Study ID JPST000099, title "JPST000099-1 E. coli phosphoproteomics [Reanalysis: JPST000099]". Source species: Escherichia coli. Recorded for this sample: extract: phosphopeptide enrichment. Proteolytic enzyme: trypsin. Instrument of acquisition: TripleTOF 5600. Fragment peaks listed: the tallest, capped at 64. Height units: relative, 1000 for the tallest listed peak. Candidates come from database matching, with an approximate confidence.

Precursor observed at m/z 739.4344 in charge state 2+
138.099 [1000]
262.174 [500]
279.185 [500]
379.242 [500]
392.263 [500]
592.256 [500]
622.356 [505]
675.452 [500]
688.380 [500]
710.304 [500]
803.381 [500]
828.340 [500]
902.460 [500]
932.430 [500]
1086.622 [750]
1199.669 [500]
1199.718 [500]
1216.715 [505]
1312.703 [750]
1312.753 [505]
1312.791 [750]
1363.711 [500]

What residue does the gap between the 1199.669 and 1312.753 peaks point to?
Difference 113.084, in line with leucine or isoleucine (L/I) (residue mass 113.084).

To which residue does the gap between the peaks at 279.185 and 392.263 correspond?
The residue matching the gap of 113.078 is leucine or isoleucine (L/I), residue mass 113.084.

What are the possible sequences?
  (me2)-HILIAVDLSPESK(me2): probable, 90%

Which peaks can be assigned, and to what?
138.099 a1; 262.174 y2; 279.185 b2; 392.263 b3; 675.452 b6; 688.380 y6; 902.460 y8; 1086.622 y10; 1199.669 y11; 1216.715 b11; 1312.753 y12

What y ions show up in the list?
y2, y6, y8, y10, y11 and y12.